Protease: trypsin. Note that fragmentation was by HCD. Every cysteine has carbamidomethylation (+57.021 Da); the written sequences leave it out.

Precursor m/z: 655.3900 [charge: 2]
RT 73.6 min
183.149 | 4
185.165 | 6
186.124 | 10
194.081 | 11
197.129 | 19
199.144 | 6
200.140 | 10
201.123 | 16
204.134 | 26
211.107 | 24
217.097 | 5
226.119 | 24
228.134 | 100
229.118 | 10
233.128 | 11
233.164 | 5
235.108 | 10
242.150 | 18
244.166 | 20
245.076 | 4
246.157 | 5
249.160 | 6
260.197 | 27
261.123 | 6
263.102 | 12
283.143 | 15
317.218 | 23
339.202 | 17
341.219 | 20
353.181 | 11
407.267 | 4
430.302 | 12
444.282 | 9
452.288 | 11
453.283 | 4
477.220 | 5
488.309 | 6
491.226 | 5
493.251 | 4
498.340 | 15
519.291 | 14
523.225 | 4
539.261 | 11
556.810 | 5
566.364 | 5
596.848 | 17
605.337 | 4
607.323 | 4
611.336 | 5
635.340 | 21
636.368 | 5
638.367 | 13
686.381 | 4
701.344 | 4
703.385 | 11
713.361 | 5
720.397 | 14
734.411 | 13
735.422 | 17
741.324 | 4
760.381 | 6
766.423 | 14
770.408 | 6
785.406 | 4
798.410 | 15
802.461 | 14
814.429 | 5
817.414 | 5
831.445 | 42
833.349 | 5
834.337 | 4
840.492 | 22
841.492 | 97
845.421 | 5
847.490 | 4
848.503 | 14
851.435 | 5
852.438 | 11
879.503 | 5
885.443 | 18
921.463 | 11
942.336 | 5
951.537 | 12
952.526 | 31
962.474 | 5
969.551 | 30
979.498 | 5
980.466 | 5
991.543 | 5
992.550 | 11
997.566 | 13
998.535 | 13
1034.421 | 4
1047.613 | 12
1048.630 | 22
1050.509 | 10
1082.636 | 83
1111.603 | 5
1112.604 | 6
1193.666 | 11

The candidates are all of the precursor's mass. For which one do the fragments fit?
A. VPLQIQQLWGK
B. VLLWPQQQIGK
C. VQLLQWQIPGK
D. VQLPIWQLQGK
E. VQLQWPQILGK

Answer: E

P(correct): 98%
Explained peaks:
  204.13 y2
  317.22 y3
  430.30 y4
  841.49 y7
  969.55 y8
  1082.64 y9
  228.13 b2
  341.22 b3
  186.12 y2-18
  952.53 y8-17
  1193.67 y10-17
  211.11 b2-17
  200.14 a2
  339.20 internal-PQI
  452.29 internal-PQIL